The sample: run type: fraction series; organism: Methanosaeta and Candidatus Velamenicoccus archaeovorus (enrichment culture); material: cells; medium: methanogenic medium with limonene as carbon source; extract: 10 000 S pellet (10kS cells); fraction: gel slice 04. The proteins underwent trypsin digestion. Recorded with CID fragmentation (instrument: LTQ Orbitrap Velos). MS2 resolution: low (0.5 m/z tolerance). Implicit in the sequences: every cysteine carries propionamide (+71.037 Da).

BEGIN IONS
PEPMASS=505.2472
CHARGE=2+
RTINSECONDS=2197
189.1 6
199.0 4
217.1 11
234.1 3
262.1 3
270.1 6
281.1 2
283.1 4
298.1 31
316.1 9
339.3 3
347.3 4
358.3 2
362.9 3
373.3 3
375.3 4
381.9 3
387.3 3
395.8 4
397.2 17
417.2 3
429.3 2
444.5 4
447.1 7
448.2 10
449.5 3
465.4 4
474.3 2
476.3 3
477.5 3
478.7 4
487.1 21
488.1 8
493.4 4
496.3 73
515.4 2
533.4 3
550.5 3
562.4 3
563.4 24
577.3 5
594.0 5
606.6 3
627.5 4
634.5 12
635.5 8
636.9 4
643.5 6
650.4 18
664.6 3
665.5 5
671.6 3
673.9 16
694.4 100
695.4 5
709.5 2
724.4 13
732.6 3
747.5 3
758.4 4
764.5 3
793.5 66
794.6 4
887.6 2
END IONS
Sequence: DTVMDTISK (very strong, 99%)
Modifications: none; Molecular formula: C41H72N10O17S; Monoisotopic mass: 1008.4798 Da; Matched intensity: 62%; Bonds covered: 6 of 8; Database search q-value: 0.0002; Observed mass: 1008.480 Da; Residues the ladder does not order: D1-T2, S8-K9
Marked peaks:
* 234.1 = y2
* 347.3 = y3
* 448.2 = y4
* 563.4 = y5
* 694.4 = y6
* 793.5 = y7
* 397.2 = y7++
* 217.1 = b2
* 316.1 = b3
* 447.1 = b4
* 199.0 = b2-H2O
* 298.1 = b3-H2O
* 429.3 = b4-H2O
* 189.1 = a2
* 496.3 = precursor-H2O++
* 695.4 = y6 isotope
* 794.6 = y7 isotope